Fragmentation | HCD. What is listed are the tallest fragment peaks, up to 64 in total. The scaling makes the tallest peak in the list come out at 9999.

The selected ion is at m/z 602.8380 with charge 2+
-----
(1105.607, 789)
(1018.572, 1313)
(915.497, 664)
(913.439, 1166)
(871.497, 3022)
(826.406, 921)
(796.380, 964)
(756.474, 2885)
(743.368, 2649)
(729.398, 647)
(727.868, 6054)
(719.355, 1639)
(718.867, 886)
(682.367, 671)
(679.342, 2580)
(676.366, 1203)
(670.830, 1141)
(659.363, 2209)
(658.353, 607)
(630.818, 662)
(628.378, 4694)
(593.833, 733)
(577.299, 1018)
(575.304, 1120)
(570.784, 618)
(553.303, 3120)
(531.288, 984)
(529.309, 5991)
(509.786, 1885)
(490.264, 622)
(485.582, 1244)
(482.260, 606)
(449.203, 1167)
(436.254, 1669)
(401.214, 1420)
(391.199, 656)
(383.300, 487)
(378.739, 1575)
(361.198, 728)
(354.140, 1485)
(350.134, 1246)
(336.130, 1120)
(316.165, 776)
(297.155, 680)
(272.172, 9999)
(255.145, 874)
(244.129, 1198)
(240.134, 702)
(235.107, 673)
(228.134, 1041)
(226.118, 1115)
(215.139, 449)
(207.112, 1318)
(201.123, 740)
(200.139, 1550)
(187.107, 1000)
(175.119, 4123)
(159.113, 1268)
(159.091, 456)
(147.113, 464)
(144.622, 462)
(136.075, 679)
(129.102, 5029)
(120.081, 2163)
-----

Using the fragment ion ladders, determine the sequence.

The neutral mass of the precursor (m/z 602.8380, 2+) is 1203.661 Da.

y ions: C-terminus first, starting mass water plus a proton (19.018):
y1 175.119: +156.101 = R
y2 272.172: +97.053 = P
y3 401.214: +129.042 = E
y4 529.309: +128.095 = K
y5 628.378: +99.069 = V
y6 756.474: +128.096 = K
y7 871.497: +115.023 = D
y8 1018.572: +147.075 = F
y9 1105.607: +87.035 = S
Last y -> MH+ (whole peptide): 99.06 = V

b ladder (N-terminus first), start = proton (1.007):
b2 187.107: +186.100 = tentatively S + V, order unknown
b4 449.203: +262.096 = tentatively D + F, or M + M, order unknown
b5 577.299: +128.096 = K
b6 676.366: +99.067 = V

VSFDKVKEPR, calculated mass 1203.661 Da, is the peptide that was matched.

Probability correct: 0.99
Assignments: 272.17 (y2+), 529.31 (y4+), 628.38 (y5+), 175.12 (y1+), 553.30 (y9++), 871.50 (y7+), 756.47 (y6+), 120.08 (Imm-F), 509.79 (y8++), 436.25 (y7++), 378.74 (y6++), 401.21 (y3+), 207.11 (internal SF-CO), 1018.57 (y8+), 159.11 (a2+), 350.13 (internal SFD), 676.37 (b6+), 244.13 (internal DK), 449.20 (b4+), 577.30 (b5+), 187.11 (b2+), 255.15 (y2-NH3+), 1105.61 (y9+), 316.17 (b3-H2O+), 593.83 (p-H2O++), 235.11 (internal SF), 915.50 (b8-H2O+), 391.20 (internal FDK), 490.26 (internal FDKV), 658.35 (b6-H2O+)